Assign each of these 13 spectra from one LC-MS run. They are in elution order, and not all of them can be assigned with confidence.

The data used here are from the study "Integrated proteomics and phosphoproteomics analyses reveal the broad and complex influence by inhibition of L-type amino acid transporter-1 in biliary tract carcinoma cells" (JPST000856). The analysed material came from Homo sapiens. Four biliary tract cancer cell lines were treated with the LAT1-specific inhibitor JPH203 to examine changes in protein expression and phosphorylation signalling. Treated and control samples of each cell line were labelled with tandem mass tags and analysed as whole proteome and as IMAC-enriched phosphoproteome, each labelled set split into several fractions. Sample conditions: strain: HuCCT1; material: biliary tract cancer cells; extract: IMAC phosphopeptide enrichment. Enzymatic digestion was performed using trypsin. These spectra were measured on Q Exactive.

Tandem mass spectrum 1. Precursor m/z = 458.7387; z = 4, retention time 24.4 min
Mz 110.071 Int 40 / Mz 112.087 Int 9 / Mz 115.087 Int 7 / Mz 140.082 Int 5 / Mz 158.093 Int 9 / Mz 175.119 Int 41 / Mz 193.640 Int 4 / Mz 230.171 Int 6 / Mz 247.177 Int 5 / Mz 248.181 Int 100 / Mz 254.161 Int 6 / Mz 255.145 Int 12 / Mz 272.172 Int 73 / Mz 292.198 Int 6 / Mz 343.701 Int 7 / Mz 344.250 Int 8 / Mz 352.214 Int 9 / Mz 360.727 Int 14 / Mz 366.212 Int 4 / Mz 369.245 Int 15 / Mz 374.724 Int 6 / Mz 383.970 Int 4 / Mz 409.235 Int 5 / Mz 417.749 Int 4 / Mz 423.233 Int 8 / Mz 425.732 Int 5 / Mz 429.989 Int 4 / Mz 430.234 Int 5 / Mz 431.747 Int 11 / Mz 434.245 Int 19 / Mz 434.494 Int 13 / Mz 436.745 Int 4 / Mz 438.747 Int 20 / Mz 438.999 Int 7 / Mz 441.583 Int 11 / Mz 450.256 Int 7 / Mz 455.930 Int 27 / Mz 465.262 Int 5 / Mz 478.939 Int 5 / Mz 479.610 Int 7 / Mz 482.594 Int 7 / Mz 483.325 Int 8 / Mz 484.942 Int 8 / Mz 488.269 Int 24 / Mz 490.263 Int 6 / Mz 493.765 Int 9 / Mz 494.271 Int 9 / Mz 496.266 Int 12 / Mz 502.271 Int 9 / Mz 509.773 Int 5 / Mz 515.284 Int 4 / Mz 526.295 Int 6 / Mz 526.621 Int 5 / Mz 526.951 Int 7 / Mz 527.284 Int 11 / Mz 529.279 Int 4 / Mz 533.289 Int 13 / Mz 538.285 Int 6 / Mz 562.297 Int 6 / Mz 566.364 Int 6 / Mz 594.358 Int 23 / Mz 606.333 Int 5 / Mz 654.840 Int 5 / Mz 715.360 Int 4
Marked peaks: no assignments
Interpretation: unidentified

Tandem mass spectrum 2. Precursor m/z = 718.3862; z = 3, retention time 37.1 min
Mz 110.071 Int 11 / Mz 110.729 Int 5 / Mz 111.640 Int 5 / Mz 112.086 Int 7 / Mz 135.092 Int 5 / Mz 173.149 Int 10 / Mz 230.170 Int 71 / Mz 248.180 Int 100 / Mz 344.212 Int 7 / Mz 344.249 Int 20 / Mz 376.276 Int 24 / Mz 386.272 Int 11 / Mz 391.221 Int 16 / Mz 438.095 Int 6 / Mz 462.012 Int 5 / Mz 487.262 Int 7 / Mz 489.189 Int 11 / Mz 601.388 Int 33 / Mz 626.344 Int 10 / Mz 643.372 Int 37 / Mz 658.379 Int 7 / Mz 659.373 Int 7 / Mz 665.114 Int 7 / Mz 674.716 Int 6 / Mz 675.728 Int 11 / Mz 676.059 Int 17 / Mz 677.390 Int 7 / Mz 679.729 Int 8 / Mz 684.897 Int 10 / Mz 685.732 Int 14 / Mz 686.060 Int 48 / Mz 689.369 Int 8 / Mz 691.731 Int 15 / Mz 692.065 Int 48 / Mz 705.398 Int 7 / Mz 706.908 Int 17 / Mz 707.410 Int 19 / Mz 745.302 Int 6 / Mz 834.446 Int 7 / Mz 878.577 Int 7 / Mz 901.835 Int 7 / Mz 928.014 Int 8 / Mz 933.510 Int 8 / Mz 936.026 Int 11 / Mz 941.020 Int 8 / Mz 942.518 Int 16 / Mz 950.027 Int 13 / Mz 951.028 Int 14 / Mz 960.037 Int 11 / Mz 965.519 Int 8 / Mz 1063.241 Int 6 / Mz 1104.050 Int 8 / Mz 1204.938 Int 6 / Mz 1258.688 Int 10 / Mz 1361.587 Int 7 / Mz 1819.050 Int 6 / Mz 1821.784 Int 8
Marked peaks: no assignments
Interpretation: none found

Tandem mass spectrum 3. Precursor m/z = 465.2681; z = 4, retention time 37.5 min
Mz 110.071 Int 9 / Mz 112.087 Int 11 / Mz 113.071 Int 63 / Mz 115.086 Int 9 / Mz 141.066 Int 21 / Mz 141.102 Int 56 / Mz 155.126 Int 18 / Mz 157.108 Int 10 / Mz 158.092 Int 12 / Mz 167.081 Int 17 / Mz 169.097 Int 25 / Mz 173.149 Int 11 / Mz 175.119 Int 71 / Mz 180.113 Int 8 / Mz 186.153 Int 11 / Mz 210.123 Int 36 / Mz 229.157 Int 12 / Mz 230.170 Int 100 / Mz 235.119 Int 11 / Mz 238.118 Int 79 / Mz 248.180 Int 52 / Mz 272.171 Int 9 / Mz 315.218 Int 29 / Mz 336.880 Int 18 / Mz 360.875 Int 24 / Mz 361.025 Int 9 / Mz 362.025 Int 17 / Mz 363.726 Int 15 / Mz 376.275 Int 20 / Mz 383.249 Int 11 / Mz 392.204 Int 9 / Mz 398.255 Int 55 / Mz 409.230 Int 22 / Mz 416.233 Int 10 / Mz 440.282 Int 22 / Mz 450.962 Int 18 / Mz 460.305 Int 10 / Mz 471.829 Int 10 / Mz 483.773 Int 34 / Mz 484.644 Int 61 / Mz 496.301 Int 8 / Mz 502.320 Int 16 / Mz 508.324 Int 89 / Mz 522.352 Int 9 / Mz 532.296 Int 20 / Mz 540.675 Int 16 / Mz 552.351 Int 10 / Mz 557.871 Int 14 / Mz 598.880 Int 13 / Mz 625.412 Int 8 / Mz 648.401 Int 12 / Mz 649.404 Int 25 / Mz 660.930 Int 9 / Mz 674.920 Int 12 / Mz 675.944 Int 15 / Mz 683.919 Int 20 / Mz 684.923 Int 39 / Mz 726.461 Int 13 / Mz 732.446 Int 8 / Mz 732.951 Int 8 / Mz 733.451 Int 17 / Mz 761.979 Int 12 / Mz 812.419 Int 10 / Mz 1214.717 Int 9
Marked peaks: no assignments
Interpretation: no confident match

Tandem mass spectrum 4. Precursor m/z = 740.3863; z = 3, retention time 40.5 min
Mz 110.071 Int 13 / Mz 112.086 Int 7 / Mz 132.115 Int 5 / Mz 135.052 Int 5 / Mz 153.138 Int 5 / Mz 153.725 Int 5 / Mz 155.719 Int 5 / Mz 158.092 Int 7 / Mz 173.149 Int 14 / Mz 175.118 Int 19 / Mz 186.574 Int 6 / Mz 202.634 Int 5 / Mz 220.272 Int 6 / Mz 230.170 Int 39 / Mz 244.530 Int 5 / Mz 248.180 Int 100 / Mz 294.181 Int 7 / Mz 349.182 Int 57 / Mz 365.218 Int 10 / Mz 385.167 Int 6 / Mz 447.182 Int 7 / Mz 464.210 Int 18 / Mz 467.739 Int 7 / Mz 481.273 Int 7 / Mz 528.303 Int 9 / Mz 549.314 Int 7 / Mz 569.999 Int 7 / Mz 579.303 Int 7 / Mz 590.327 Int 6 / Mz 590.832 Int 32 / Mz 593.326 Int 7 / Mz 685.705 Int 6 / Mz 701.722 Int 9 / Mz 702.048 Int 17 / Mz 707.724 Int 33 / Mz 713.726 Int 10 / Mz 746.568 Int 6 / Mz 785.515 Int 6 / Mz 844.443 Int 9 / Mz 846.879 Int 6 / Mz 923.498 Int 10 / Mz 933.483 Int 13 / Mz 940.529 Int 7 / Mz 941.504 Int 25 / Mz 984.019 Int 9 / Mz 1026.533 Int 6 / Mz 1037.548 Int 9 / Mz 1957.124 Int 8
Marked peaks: no assignments
Interpretation: unknown

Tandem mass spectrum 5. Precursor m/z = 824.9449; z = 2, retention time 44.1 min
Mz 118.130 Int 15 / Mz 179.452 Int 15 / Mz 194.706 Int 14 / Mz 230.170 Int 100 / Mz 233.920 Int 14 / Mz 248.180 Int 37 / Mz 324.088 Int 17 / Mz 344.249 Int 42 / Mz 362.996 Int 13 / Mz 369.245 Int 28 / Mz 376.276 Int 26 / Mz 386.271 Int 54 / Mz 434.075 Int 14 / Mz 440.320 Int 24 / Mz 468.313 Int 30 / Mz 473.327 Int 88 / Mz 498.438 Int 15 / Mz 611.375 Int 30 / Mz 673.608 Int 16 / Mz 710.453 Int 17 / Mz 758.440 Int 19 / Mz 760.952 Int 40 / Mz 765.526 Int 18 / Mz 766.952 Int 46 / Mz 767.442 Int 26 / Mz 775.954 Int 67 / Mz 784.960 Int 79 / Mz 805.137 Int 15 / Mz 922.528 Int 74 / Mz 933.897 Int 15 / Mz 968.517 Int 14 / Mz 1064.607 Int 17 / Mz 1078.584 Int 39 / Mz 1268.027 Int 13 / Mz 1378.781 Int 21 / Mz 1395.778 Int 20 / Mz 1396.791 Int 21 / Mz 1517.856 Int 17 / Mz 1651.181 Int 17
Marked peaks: no assignments
Interpretation: unidentified

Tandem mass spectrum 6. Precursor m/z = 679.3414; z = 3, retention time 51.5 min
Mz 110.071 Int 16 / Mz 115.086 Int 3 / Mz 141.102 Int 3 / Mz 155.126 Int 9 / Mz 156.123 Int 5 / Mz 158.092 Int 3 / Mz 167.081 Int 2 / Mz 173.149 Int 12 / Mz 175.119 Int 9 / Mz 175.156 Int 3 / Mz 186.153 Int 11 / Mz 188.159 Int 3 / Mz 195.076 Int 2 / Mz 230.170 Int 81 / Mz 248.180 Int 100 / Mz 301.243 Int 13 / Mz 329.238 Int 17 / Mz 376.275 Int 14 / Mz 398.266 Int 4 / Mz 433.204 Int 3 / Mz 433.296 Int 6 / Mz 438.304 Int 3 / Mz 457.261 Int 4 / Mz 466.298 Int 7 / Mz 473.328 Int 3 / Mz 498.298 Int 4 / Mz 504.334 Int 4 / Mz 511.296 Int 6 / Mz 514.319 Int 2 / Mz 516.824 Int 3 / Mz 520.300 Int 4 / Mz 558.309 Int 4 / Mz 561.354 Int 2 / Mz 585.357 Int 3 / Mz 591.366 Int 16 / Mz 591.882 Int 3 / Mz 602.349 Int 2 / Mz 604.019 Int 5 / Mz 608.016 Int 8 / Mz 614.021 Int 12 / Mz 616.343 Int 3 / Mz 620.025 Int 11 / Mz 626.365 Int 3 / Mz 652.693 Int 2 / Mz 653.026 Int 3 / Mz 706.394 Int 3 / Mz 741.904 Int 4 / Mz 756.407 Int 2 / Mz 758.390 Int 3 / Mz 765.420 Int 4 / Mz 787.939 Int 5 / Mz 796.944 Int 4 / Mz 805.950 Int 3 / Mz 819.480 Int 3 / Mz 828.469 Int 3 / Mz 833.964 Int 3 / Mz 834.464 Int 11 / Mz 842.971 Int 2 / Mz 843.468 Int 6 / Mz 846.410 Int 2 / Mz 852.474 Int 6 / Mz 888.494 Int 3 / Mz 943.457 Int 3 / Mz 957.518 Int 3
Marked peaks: no assignments
Interpretation: no peptide assigned

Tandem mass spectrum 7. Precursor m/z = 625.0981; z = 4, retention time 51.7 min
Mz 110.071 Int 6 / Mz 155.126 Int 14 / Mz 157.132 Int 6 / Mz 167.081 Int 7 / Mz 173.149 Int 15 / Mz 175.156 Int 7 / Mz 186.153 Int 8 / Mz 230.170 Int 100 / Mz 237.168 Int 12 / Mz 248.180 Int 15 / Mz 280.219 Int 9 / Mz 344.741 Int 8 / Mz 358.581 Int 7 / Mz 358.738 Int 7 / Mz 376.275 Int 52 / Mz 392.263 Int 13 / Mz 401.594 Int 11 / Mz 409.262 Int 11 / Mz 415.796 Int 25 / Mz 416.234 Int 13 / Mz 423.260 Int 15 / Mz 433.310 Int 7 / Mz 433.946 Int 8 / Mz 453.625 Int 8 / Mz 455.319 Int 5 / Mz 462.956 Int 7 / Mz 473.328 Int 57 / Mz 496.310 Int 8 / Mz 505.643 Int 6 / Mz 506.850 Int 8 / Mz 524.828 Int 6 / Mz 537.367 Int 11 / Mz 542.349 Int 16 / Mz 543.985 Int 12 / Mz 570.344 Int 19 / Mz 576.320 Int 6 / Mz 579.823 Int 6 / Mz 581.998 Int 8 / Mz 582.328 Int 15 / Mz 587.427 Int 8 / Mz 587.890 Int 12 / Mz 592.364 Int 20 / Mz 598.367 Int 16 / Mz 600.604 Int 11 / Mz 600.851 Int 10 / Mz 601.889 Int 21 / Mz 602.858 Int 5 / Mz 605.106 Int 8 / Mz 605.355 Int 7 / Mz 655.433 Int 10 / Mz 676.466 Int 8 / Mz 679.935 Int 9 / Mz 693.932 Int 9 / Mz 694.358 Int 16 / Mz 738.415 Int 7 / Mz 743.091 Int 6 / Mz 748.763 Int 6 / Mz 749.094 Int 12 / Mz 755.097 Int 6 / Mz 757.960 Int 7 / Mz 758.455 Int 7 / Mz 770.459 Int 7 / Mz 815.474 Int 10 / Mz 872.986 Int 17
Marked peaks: no assignments
Interpretation: no confident match

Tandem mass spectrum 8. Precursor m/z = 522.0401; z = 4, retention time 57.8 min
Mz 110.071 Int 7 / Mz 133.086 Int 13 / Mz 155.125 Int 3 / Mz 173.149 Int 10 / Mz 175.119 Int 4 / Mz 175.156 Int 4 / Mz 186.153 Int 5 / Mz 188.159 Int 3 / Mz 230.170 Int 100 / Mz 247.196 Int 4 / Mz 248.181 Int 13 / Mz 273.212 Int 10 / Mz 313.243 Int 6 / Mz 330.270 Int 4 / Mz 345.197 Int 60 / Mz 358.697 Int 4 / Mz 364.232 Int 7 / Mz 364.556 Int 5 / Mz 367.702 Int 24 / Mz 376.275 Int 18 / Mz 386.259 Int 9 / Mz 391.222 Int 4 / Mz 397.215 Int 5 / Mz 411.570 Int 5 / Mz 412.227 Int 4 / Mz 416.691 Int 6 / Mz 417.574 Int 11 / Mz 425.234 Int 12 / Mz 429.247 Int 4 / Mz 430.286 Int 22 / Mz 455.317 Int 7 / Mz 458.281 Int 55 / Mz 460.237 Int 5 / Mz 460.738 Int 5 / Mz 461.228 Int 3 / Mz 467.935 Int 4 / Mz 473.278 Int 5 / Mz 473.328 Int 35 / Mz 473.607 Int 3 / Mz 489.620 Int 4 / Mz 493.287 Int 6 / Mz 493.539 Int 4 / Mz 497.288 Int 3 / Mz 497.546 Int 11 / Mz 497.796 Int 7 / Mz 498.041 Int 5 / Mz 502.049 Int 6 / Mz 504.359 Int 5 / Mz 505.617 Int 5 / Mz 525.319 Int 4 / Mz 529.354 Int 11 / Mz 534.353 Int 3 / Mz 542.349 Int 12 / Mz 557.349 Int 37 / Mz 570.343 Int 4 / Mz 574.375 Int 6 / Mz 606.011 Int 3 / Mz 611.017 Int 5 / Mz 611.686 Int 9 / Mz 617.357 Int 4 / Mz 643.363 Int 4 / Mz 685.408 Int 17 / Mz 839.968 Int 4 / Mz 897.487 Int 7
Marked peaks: no assignments
Interpretation: not identified

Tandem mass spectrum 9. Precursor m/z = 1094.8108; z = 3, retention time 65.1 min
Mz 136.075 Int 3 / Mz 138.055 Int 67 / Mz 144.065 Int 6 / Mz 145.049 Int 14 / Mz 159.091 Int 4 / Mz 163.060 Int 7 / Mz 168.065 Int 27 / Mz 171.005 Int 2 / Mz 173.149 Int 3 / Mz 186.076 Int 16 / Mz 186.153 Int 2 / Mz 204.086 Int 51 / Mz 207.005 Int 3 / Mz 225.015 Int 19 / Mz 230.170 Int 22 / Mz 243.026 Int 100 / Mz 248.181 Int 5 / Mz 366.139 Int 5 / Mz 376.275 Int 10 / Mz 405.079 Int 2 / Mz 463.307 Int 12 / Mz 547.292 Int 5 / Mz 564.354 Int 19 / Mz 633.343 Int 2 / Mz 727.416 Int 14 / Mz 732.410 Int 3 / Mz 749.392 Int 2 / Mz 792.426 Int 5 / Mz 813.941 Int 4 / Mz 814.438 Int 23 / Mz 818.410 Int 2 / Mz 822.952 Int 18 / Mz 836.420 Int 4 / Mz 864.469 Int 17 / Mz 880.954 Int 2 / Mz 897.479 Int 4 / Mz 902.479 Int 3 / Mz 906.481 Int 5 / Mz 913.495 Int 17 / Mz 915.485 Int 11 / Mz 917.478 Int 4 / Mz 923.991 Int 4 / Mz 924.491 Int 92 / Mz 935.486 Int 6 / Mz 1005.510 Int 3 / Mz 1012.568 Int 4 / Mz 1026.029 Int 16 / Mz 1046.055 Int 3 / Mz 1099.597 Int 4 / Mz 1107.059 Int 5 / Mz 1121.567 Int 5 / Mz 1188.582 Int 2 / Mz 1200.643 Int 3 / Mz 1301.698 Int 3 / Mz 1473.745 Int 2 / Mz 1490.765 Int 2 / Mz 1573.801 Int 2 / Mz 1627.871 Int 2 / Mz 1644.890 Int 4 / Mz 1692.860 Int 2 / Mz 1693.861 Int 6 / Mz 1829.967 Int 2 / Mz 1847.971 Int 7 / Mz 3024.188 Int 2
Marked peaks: no assignments
Interpretation: unknown

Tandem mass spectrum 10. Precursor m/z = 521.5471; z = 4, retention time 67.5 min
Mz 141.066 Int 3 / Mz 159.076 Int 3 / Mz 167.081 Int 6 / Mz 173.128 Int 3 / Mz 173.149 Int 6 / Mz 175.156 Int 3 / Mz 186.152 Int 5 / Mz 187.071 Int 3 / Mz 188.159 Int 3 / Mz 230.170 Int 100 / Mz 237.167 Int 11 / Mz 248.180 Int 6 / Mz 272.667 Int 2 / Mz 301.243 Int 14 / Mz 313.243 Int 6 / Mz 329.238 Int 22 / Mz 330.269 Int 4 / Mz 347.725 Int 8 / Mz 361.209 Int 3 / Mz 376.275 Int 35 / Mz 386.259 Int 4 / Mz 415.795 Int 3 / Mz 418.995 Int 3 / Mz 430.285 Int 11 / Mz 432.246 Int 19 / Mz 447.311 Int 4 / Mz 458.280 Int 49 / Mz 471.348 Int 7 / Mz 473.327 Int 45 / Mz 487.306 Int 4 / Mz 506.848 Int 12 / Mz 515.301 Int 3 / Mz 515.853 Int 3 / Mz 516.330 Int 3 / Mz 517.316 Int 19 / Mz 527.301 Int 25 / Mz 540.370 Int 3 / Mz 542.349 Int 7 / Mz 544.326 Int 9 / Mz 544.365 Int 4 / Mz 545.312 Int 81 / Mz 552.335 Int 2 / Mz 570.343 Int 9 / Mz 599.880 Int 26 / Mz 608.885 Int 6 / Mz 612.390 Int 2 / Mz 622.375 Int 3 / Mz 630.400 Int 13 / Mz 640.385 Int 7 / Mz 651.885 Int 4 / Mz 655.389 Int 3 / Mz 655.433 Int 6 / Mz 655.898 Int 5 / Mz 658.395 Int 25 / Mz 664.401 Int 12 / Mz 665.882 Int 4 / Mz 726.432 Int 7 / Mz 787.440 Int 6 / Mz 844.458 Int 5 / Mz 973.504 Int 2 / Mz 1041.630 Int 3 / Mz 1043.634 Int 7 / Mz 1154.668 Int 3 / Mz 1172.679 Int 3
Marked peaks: no assignments
Interpretation: no confident match

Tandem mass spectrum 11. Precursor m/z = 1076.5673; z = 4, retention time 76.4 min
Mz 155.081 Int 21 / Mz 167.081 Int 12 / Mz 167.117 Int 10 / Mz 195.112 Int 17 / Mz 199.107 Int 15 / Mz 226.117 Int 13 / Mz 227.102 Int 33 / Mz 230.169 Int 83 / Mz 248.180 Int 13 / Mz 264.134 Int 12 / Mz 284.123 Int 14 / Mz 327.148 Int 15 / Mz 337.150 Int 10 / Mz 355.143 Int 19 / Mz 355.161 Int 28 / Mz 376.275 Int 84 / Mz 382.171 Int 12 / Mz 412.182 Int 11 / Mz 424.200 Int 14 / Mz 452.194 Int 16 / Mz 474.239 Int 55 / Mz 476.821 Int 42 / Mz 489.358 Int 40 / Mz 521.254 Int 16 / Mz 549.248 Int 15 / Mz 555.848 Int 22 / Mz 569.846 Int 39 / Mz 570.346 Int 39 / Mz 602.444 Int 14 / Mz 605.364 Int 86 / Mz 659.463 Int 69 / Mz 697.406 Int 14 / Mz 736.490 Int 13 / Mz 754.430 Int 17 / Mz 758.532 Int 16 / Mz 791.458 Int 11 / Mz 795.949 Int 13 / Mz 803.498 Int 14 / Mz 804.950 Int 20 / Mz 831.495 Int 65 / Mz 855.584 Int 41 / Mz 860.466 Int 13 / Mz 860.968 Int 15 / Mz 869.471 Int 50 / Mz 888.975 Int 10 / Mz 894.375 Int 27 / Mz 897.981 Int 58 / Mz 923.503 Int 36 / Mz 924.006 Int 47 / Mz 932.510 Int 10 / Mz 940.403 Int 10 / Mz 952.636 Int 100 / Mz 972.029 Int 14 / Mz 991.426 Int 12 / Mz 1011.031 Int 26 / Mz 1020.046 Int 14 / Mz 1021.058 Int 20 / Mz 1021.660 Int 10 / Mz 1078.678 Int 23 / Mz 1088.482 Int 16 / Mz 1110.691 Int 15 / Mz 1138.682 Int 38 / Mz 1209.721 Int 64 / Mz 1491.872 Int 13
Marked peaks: no assignments
Interpretation: not identified

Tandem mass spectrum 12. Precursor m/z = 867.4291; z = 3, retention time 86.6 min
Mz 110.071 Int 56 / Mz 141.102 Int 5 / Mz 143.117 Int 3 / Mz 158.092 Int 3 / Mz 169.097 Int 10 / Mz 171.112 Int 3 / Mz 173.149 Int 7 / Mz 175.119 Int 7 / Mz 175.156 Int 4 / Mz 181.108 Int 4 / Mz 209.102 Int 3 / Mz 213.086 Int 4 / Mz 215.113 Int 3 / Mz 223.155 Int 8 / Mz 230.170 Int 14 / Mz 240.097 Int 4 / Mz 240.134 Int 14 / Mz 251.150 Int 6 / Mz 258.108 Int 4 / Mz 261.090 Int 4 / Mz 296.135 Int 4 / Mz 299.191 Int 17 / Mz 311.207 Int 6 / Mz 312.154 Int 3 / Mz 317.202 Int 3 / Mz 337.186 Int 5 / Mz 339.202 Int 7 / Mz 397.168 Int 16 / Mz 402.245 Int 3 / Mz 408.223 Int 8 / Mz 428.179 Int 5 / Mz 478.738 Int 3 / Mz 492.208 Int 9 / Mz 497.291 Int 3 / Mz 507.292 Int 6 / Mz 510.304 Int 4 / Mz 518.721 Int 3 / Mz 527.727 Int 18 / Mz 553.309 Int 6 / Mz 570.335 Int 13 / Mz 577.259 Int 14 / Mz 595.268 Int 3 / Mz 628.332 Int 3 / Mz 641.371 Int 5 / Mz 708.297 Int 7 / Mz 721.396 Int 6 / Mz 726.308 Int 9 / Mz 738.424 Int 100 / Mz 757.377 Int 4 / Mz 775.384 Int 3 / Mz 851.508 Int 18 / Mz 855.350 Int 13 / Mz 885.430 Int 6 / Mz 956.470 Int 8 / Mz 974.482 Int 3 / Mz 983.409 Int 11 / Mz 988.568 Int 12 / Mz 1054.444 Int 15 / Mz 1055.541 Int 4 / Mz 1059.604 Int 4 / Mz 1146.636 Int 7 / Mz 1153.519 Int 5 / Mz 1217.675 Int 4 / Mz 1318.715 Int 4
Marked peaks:
158.092 → y1-NH3
175.119 → y1
230.170 → whole tag
628.332 → y6
885.430 → b12-NH3²⁺
Interpretation: (+229.16)-GYC(+57.02)DVFMRC(+57.02)RLVDADGPLAR - 30%; alternatively (+42.01)-M(+15.99)AAGGPGAGSAAPVSSTSSLPLAALNMR - 15%
Another sequence also explains some of the peaks.

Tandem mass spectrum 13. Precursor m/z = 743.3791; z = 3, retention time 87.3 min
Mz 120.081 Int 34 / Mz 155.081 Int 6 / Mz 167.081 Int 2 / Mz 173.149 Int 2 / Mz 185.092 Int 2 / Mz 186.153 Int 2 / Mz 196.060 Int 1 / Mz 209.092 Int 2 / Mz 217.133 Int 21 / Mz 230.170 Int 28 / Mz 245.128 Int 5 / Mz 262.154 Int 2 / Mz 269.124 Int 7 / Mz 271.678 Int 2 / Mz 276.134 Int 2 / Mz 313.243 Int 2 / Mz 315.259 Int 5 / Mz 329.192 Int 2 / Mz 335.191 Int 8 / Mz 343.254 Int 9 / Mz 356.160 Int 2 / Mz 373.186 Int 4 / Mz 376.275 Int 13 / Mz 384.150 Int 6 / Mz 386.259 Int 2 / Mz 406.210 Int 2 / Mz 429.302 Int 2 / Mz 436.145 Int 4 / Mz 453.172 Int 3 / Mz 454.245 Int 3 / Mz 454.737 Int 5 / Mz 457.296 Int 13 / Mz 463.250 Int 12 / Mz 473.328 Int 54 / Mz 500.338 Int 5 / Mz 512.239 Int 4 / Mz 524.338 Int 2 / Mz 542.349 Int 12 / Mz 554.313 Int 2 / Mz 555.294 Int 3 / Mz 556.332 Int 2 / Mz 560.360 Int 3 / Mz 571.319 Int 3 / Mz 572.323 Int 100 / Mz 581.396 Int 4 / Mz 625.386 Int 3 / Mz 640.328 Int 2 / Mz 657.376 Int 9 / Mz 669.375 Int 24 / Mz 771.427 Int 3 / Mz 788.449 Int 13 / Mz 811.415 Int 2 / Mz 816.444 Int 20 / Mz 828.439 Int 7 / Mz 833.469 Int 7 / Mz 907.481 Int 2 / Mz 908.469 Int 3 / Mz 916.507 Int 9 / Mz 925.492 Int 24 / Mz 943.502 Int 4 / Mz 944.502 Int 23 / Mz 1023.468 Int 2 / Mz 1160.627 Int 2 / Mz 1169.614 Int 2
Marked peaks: no assignments
Interpretation: no peptide assigned